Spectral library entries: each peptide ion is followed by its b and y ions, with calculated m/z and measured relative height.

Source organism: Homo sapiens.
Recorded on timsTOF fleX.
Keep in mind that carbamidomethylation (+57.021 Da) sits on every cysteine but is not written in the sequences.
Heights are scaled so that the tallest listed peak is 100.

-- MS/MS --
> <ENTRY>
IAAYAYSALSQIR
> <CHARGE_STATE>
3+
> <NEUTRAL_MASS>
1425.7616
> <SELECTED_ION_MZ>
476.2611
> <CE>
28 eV
m/z	RelativeIntensity	assignment
1008.547	100	y9+
774.447	60	y7+
937.510	39	y8+
740.361	31	b7+

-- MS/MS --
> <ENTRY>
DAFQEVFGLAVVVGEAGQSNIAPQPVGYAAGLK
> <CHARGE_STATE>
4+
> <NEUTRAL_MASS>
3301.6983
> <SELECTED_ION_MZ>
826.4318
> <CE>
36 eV
m/z	RelativeIntensity	assignment
964.497	100	y20++
591.241	80	b5+
1014.031	77	y21++
1100.610	77	y11+
690.309	49	b6+
1007.483	49	b9+
1078.520	45	b10+
875.499	34	y9+

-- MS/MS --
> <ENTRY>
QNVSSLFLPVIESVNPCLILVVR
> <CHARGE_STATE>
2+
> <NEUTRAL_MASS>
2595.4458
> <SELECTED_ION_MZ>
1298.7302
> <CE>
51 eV
m/z	RelativeIntensity	assignment
889.478	100	b8+
1085.599	81	b10+
969.591	35	y8+
1083.634	27	y9+
1327.726	27	b12+

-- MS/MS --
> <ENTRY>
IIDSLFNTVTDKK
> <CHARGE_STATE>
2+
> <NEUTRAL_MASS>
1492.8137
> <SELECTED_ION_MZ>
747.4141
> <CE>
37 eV
m/z	RelativeIntensity	assignment
952.510	100	y8+
1152.626	86	y10+
1003.546	64	b9+
1104.594	61	b10+
1065.594	42	y9+
805.441	28	y7+
1267.653	28	y11+

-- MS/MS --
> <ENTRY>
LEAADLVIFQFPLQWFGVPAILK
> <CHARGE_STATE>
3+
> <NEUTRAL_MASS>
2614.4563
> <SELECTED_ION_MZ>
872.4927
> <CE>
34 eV
m/z	RelativeIntensity	assignment
1247.667	100	b11+
712.388	99	b7+
1030.608	92	y9+
896.003	67	y15++
1002.079	65	y17++
952.545	64	y16++
1100.599	54	b10+
844.529	29	y8+
825.472	28	b8+
1251.693	26	y22++
1158.667	22	y10+

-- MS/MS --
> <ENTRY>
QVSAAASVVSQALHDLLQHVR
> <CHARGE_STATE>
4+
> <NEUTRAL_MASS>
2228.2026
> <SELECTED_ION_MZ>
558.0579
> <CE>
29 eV
m/z	RelativeIntensity	assignment
886.992	100	y16++
601.344	96	y10++
1017.559	96	y8+
922.510	90	y17++
851.473	55	y15++
880.500	41	y7+
1001.545	38	y19++
1130.643	30	y9+

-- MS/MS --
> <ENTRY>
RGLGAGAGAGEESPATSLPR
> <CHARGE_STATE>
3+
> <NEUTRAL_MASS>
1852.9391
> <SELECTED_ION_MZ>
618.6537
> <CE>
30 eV
m/z	RelativeIntensity	assignment
1113.528	100	b13+
1143.564	76	y11+
641.313	63	b15++
1026.496	58	b12+
768.411	43	b10+
897.454	41	b11+
957.500	25	y9+
828.457	23	y8+
1086.543	13	y10+
741.425	10	y7+
573.336	9	y5+

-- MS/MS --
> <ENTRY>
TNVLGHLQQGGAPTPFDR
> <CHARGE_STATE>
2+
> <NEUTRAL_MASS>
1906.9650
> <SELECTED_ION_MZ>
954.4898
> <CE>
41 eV
m/z	RelativeIntensity	assignment
1048.553	100	b10+
917.448	87	y9+
1176.612	49	b12+
1045.506	41	y10+
1471.765	16	b15+

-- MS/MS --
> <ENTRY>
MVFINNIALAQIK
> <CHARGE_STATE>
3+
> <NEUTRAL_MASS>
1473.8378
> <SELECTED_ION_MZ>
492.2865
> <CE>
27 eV
m/z	RelativeIntensity	assignment
984.584	100	y9+
870.541	90	y8+
832.439	71	b7+
719.354	54	b6+
903.476	34	b8+

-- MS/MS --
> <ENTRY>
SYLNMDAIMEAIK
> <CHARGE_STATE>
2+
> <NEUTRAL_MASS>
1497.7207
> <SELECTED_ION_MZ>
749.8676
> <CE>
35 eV
m/z	RelativeIntensity	assignment
1021.506	100	y9+
775.438	79	y7+
890.465	79	y8+
1135.549	60	y10+
908.418	25	b8+

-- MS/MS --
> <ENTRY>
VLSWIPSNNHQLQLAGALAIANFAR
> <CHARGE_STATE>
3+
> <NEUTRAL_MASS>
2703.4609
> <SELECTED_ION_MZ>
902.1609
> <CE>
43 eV
m/z	RelativeIntensity	assignment
1053.564	100	y20++
1074.605	41	y11+
879.968	32	b16++
1005.037	31	y19++
946.547	27	y9+
915.487	19	b17++
904.500	17	y17++
875.510	14	y8+
1110.106	14	y21++
1003.568	6	y10+

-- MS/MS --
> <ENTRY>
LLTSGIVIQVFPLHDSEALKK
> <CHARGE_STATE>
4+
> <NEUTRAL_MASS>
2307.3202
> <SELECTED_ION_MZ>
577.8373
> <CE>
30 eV
m/z	RelativeIntensity	assignment
756.414	100	y13++
862.491	80	y15++
1041.583	48	y19++
1268.761	41	b12+
925.572	39	b9+

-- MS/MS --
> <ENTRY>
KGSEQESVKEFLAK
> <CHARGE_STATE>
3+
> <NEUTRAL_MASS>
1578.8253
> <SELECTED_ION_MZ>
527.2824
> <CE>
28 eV
m/z	RelativeIntensity	assignment
921.540	100	y8+
717.367	90	b13++
845.400	64	b8+
973.495	36	b9+
834.508	26	y7+

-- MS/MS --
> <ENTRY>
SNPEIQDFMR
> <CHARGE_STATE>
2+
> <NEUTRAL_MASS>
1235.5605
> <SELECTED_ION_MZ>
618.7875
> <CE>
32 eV
m/z	RelativeIntensity	assignment
1035.493	100	y8+
938.440	26	y7+
809.397	23	y6+
568.255	18	y4+
696.313	6	y5+
931.416	4	b8+